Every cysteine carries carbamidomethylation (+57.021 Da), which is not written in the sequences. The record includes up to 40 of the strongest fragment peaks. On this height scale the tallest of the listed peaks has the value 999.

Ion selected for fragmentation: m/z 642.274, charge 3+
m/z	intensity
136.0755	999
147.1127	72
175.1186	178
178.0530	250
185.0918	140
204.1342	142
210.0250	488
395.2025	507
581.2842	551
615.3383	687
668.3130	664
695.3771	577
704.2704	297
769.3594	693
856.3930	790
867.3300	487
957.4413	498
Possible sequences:
- KCENDGYTTSTSWGYR - very strong
Calculated monoisotopic mass: 1923.8057 Da
Intensity explained: 71%
Residues the ladder does not order: K1-G6, G14-Y15
Matched peaks: 136.0755 Imm-Y; 175.1186 y(1); 395.2025 y(3); 581.2842 y(4); 668.3130 y(5); 704.2704 b(6); 769.3594 y(6); 856.3930 y(7); 867.3300 b(7); 957.4413 y(8)

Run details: Sample organism: Pseudomonas putida KT2440. Cells grown in M9 glucose + casamino acids to mid-log (OD580 ~1.0); whole-cell proteome trypsin digested; label-free LC-MS/MS on Agilent 1200 nanoLC with LTQ Orbitrap XL; MaxQuant/Perseus quantification. Sample details: strain: PaW85 (KT2440 isogenic); material: whole cells; genotype: truA deletion; medium: M9 glucose + casamino acids; time: mid-log phase. The digesting enzyme was trypsin. Data acquired on LTQ Orbitrap XL.